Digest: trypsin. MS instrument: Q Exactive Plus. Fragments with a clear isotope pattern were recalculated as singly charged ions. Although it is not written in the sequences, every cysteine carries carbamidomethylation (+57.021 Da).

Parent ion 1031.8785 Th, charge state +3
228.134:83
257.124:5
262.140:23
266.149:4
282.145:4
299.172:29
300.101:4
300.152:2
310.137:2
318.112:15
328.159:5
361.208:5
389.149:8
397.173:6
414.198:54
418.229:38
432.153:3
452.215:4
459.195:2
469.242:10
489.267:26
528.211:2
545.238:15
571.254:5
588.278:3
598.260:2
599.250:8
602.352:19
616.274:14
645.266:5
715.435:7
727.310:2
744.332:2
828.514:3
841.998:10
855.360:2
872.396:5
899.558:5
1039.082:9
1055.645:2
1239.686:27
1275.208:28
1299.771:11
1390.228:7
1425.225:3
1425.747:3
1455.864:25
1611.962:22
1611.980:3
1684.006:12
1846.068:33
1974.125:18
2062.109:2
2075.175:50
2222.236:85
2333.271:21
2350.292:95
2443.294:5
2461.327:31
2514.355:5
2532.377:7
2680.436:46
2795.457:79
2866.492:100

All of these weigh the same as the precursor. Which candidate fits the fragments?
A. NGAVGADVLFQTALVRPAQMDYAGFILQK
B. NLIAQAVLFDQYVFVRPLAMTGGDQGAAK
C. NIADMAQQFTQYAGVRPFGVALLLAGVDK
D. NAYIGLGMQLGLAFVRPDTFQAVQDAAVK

Choice C, NIADMAQQFTQYAGVRPFGVALLLAGVDK.

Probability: 0.99
Interpreted peaks: y27 (2866.492); y22 (2350.292); y21 (2222.236); b2 (228.134); y26 (2795.457); b4 (414.198); y20 (2075.175); y25 (2680.436); y4 (418.229); y18 (1846.068); y23-17 (2461.327); b3 (299.172); y24^2 (1275.208); y23^2 (1239.686); y5 (489.267); y14 (1455.864); y2 (262.140); y16 (1611.962); y22-17 (2333.271); y6 (602.352); y19 (1974.125); internal-ADM (318.112); b5 (545.238); b6 (616.274); y13 (1299.771); y17^2 (841.998); b6-17 (599.250); internal-ADMA (389.149); y7 (715.435); y24-17 (2532.377); b4-17 (397.173); b8 (872.396); y9 (899.558); internal-QQ (257.124); y3 (361.208); b3-17 (282.145); a6 (588.278); y27-17^2 (1425.225); y8 (828.514); b5-17 (528.211); b7-17 (727.310); b7 (744.332); b8-17 (855.360); b6-18 (598.260); y11 (1055.645)